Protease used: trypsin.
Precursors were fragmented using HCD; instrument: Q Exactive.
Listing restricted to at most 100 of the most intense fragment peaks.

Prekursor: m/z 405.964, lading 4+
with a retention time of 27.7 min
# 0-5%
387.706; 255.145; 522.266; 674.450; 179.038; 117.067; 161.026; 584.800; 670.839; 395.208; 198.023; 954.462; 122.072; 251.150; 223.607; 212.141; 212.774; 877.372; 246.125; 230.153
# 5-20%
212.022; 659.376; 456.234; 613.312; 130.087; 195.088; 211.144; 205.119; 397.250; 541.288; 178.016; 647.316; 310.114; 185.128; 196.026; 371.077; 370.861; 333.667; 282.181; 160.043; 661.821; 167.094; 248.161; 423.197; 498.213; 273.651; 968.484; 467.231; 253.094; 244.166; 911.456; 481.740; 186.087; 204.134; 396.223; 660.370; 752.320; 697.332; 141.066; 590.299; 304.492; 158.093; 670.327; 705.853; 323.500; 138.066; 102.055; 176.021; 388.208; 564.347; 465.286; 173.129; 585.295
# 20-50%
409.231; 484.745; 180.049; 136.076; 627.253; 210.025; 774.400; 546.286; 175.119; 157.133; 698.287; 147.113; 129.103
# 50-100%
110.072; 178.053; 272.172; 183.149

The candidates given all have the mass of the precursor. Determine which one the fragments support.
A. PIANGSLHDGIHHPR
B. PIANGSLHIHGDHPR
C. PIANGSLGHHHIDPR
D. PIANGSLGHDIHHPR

Best fit: D
Looking at matched b and y ions, we get 19 for A, 15 for B, 18 for C and 24 for D.

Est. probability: 99%
Peaks accounted for: 110.072 immonium H | 272.172 y2 | 183.149 a2 | 409.231 y3 | 484.745 y8²⁺ | 774.400 y6 | 546.286 y4 | 175.119 y1 | 157.133 int. IA-CO | 659.376 y5 | 456.234 y7²⁺ | 613.312 y11²⁺ | 195.088 int. GH | 211.144 b2 | 205.119 y3²⁺ | 541.288 y9²⁺ | 310.114 int. GHD | 185.128 int. IA | 282.181 b3 | 661.821 y12-NH3²⁺ | 167.094 int. GH-CO | 423.197 int. LGHD | 273.651 y4²⁺ | 968.484 y8 | 253.094 int. HD | 911.456 y7 | 481.740 b10²⁺ | 186.087 int. AN | 396.223 b4 | 697.332 y13-NH3²⁺ | 304.492 y7³⁺ | 158.093 y1-NH3 | 670.327 y12²⁺ | 705.853 y13²⁺ | 323.500 y8³⁺ | 388.208 int. IHH | 387.706 y6²⁺ | 255.145 y2-NH3 | 522.266 b6-H2O | 584.800 y10²⁺ | 251.150 int. IH